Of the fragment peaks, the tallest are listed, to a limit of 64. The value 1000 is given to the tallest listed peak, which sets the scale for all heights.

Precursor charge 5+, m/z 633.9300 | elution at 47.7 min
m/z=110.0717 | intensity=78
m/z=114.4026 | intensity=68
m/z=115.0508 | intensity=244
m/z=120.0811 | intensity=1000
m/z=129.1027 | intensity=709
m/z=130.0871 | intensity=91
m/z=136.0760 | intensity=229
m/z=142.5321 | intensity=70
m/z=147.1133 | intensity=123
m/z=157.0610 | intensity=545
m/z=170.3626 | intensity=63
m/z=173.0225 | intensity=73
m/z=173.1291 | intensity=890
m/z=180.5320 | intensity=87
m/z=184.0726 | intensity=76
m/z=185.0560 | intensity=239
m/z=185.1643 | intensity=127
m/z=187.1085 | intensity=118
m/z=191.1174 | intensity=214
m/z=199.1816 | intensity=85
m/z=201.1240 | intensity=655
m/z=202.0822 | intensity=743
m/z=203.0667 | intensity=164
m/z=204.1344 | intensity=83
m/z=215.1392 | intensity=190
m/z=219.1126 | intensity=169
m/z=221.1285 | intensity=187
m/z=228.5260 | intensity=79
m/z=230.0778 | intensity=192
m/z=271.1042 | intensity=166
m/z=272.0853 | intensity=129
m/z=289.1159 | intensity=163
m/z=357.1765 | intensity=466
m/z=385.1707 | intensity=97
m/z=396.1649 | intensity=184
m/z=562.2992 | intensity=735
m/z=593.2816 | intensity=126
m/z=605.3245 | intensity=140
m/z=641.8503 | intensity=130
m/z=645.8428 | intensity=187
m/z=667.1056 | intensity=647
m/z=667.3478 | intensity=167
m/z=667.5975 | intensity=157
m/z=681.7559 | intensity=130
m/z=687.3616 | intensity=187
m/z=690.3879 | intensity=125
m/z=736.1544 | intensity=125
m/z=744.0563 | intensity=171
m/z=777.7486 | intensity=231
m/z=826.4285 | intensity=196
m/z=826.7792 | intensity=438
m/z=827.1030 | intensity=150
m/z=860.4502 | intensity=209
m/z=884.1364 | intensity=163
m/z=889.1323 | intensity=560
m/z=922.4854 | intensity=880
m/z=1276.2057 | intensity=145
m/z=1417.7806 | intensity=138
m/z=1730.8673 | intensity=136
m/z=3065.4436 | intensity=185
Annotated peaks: [(147.1133, "y1 +K"), (562.2992, "y5"), (690.3879, "y6 +K"), (826.4285, "y21+++"), (889.1323, "y23+++ +ST"), (202.0822, "b2 +SN"), (289.1159, "b3 +S"), (129.1027, "y1-H2O"), (130.0871, "y1-NH3"), (184.0726, "b2-H2O"), (185.0560, "b2-NH3"), (271.1042, "b3-H2O"), (272.0853, "b3-NH3"), (385.1707, "b4-NH3"), (120.0811, "imm(F)"), (136.0760, "imm(Y)")]
Peptide call: SNSLVSTFTMEKRGFYESLAKVKPGNFK
Estimated probability: 0.90
Mods: none
Chemical formula: C143H225N37O42S
Precursor mass error: -6.1 ppm
Precursor neutral mass: 3164.614 Da
Order not shown by the fragments: S1-N2, L4-V5, S6-T7, F8-V22, P24-F27

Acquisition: The biological material was derived from Homo sapiens. Digestion protease: trypsin. Fragmentation was carried out by HCD.